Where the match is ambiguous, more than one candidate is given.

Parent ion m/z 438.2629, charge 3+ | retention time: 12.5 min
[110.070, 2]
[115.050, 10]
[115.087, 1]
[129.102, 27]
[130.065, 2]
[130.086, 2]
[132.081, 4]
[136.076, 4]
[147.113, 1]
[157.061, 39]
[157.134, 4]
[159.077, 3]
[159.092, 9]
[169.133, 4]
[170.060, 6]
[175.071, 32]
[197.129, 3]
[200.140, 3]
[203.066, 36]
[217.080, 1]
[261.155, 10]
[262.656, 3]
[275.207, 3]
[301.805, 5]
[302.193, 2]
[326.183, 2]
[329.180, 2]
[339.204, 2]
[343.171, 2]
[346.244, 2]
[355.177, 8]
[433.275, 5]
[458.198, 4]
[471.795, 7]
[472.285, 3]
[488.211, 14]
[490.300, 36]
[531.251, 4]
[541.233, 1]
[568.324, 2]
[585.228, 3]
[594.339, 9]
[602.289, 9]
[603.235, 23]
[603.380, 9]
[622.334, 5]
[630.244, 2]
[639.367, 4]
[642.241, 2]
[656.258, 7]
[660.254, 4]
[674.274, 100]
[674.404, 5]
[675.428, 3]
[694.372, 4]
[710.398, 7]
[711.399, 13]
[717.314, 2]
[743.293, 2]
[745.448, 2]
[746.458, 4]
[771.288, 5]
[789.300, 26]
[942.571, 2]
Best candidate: WGKPVAAIGSAKK
Est. probability: 99%
Monoisotopic mass: 1311.7663 Da; Precursor mass error: +0.4 ppm; Cleavages seen: 8 of 12; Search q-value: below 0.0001; Precursor neutral mass: 1311.767 Da; Order taken from the database: W1-V5
Assignments: 147.113 [y1 +K]; 275.207 [y2 +K]; 346.244 [y3 +A]; 433.275 [y4 +S]; 490.300 [y5 +G]; 603.380 [y6 +I]; 302.193 [y6++]; 745.448 [y8 +AA]; 568.324 [b5]; 639.367 [b6 +A]; 710.398 [b7 +A]; 129.102 [y1-H2O]; 130.086 [y1-NH3]; 472.285 [y5-H2O]; 355.177 [b3-NH3]; 622.334 [b6-NH3]; 159.092 [imm(W)]

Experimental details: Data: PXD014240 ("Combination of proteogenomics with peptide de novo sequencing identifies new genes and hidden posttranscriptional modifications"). The sample derives from Sordaria macrospora. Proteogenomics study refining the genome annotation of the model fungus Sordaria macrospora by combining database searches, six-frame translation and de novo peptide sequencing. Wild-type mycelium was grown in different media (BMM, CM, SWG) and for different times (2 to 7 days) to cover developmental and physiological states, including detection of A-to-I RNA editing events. Mycelium ground in liquid nitrogen, buffer extraction, ethanol precipitation, trypsin or GluC digestion; fractionated peptides on Ultimate 3000 nanoLC with Q Exactive HF, or unfractionated on Orbitrap Fusion Lumos for label-free quantification and PRM; PEAKS searches. Recorded for this sample: strain: R19027 (wild type); genotype: wild type; genome: PRJNA391581; material: mycelium; time: 7 days; medium: BMM liquid medium; method: trypsin digestion, pH 8. The proteins had been digested by trypsin.